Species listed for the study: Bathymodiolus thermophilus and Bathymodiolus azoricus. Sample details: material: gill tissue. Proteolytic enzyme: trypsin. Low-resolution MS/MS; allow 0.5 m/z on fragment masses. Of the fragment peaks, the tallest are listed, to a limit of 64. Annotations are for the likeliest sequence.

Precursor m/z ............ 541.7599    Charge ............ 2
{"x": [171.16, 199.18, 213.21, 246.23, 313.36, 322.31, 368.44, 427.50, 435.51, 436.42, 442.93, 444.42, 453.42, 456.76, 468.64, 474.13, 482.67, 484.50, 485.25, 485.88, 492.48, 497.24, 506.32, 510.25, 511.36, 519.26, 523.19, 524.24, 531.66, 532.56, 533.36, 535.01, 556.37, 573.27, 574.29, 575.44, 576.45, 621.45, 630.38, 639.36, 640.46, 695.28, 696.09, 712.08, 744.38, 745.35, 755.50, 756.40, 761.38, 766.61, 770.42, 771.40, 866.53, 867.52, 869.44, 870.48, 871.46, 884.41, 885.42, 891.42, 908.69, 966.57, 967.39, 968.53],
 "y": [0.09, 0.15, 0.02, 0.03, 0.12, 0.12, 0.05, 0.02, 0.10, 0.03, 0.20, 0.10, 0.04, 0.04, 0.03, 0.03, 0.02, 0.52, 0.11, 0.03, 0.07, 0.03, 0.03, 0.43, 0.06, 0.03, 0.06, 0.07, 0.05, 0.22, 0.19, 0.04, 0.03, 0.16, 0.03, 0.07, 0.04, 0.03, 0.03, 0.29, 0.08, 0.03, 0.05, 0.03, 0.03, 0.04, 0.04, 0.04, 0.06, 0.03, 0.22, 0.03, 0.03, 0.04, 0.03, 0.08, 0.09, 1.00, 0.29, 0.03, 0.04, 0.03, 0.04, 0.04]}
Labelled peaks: y2 (322.31); y3 (453.42); y4 (510.25); y5 (639.36); y6 (770.42); y7 (884.41); y7^2+ (442.93); b2 (199.18); b3 (313.36); b4 (444.42); b5 (573.27); b6 (630.38); b7 (761.38); b5-NH3 (556.37); b7-NH3 (744.38); b8-NH3 (891.42); a2 (171.16); prec-H2O^2+ (532.56); y4 M+1 (511.36); b5 M+1 (574.29); y5 M+1 (640.46); y6 M+1 (771.40); y7 M+1 (885.42)
Proposed peptide: VVNMEGMFR
Estimated probability: 0.99
Calculated monoisotopic mass: 1081.5049 Da; Bonds covered: 6 of 8; Order not fixed by the main ion series: F8-R9